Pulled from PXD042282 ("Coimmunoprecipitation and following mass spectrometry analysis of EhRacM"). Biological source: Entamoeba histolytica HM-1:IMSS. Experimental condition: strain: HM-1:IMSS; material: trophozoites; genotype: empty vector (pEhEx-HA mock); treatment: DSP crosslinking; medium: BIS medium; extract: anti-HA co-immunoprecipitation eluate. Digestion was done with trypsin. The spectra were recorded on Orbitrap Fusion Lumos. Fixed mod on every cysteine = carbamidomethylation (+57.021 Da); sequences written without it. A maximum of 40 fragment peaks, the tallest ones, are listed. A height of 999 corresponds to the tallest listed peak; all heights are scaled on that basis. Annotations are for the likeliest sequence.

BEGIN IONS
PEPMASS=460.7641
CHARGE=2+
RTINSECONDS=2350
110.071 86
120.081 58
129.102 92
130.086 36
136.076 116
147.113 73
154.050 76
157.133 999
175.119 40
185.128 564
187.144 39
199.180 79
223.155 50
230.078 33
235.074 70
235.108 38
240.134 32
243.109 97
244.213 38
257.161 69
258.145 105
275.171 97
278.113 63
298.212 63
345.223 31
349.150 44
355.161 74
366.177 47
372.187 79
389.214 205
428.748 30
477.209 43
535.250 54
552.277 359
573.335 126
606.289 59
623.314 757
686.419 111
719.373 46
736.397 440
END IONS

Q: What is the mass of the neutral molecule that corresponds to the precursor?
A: That works out to 919.514 Da: (m/z − 1.00728) × 2.

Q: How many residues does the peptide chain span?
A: A total of 8 residues.

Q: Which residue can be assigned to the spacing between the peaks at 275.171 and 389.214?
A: gap=114.043; residue=asparagine (N); residue mass=114.043

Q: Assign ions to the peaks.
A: y1 = 147.113, y2 = 275.171, y3 = 389.214, y4 = 552.277, y5 = 623.314, y6 = 736.397, b2 = 185.128, b3 = 298.212, y1-H2O = 129.102, y1-NH3 = 130.086, y2-H2O = 257.161, y2-NH3 = 258.145, y3-NH3 = 372.187, y4-NH3 = 535.250, y5-NH3 = 606.289, y6-NH3 = 719.373, a2 = 157.133, internal AY = 235.108, internal NQ = 243.109, internal YN = 278.113, internal AYN = 349.150, internal AYNQ = 477.209, imm Y = 136.076

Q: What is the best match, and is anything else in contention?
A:
1. ALIAYNQK, confident

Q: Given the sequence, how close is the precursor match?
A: Theoretical m/z 460.7636; mass error +1.0 ppm.

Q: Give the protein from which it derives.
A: 40S ribosomal protein S16, putative (EHI_160990, C4M2R7), residues 103 to 110; number of other genes with the same peptide: 2.

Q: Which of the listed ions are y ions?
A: y1, y2, y3, y4, y5 and y6.